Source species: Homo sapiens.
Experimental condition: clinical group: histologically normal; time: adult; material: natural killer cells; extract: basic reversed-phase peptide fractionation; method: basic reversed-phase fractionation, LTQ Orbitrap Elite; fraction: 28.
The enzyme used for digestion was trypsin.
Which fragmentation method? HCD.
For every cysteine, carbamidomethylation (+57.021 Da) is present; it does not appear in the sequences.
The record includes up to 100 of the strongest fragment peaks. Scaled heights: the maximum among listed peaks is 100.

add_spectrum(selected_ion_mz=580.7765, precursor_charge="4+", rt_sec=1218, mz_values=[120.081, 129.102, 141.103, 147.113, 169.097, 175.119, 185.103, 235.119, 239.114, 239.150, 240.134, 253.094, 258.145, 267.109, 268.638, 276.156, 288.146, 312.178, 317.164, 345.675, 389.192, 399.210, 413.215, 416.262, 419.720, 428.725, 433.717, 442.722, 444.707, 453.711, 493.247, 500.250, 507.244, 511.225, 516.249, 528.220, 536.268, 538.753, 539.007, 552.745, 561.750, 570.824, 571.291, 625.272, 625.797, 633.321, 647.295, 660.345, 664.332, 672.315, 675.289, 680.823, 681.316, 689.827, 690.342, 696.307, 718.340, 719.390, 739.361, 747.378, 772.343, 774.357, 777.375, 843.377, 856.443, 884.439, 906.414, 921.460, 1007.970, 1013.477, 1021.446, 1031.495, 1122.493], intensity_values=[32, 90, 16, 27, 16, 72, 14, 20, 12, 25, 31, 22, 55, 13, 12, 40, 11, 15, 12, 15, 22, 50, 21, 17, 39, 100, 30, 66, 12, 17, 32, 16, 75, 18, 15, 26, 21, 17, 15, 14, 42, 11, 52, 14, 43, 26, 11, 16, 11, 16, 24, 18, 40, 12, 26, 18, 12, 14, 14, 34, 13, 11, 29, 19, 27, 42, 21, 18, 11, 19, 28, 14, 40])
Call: APHDFQFVQKTDESGPHSHR
Confidence in the match: 0.99
Next best: none in contention
Chemical formula: C101H146N32O32
Precursor error: -0.5 ppm
Explained intensity: 48%
From protein: Dipeptidyl peptidase 9 (DPP9, Q86TI2)
Order taken from the database: A1-P2, D4-Q6
Peak annotations:
F immonium	120.08
a2	141.10
b2	169.10
y1	175.12
internal PH	235.12
internal HD	253.09
y4++	268.64
b3-H2O	288.15
y2	312.18
y5++	317.16
y6++	345.68
y7++	389.19
y3	399.21
y8-H2O++	444.71
y8++	453.71
y13+++	493.25
y9++	511.23
internal HDFQ	528.22
y4	536.27
y18++++	538.75
y18++++ isotope	539.01
y10-H2O++	552.75
y10++	561.75
internal PHDFQ	625.27
y11++	625.80
y5	633.32
y17+++	672.32
y12-H2O++	680.82
y12-NH3++	681.32
y12++	689.83
y6	690.34
b6	696.31
y13++	739.36
internal PHDFQF	772.34
y7	777.38
b7	843.38
y8	906.41
y17++	1007.97
y9	1021.45
y10	1122.49